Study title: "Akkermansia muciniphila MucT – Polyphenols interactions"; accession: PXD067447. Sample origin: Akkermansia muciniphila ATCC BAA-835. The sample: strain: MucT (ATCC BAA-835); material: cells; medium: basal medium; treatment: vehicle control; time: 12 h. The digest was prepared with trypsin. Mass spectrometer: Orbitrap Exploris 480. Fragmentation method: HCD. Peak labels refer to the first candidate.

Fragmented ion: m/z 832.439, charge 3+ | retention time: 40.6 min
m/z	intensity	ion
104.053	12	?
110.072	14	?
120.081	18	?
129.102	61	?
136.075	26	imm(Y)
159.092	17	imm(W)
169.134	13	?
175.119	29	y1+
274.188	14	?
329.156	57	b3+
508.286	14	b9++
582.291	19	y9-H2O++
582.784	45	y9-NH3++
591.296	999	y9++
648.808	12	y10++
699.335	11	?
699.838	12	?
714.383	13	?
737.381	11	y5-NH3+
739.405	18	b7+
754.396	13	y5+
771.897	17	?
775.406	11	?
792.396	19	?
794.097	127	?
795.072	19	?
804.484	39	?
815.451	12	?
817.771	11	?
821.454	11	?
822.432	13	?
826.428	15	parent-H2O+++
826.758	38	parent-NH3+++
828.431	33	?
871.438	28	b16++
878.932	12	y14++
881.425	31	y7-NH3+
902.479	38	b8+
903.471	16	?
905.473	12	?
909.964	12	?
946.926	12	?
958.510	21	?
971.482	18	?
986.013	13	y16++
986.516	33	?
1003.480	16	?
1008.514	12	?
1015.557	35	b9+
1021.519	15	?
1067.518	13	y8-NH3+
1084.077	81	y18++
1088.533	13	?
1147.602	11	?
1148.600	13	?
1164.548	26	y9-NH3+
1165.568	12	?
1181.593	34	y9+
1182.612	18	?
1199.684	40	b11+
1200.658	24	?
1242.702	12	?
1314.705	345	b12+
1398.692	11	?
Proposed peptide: DGRPVTLYILADPWGSPYRYR
Confidence: 90%
Modified residues: none
Molecular formula: C116H171N31O31
Cleavages seen: 9 of 20
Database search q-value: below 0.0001
Protein's organism: Akkermansia muciniphila
Neutral mass: 2494.295 Da